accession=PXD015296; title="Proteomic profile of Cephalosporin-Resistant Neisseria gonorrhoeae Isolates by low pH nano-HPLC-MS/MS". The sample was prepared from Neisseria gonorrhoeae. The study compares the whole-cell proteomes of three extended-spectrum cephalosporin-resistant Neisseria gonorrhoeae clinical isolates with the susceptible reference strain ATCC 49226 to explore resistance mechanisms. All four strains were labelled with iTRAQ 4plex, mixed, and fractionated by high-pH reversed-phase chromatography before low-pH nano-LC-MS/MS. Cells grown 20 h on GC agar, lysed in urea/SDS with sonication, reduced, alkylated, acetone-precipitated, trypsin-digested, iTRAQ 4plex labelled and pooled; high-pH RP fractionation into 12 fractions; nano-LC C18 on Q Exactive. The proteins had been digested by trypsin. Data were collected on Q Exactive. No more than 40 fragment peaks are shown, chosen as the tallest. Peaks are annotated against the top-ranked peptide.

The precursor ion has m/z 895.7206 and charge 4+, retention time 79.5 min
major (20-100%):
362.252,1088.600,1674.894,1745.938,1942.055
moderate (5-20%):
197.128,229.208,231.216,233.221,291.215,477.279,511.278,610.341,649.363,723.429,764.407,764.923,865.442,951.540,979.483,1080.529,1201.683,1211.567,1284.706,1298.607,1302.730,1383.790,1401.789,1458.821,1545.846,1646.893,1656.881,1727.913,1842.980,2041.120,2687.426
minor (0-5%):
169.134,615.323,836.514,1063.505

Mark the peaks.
[(291.215, "y1"), (362.252, "y2"), (477.279, "y3"), (649.363, "y5"), (865.442, "y7"), (979.483, "y8"), (1080.529, "y9"), (1211.567, "y10"), (1298.607, "y11"), (511.278, "b3"), (610.341, "b4"), (723.429, "b5"), (836.514, "b6"), (951.540, "b7"), (1088.600, "b8"), (1201.683, "b9"), (1302.730, "b10"), (1401.789, "b11"), (1458.821, "b12"), (1545.846, "b13"), (1674.894, "b14"), (1745.938, "b15"), (1842.980, "b16"), (1942.055, "b17"), (2041.120, "b18"), (1063.505, "y9-NH3"), (1284.706, "b10-H2O"), (1383.790, "b11-H2O"), (764.923, "b13-NH3++"), (1656.881, "b14-H2O"), (1727.913, "b15-H2O"), (1646.893, "a14"), (169.134, "internal PV-CO"), (197.128, "internal PV")]

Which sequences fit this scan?
[+144.1021]-THQVLIDHITVGSEAPVVIQSMTNTDTADAK[+144.1021] (0.99)

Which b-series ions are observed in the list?
b3, b4, b5, b6, b7, b8, b9, b10, b11, b12, b13, b14, b15, b16, b17 and b18.

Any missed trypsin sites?
It has none.

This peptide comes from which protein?
4-hydroxy-3-methylbut-2-en-1-yl diphosphate synthase (flavodoxin) (ispG, Q5F913), residues 9 to 39.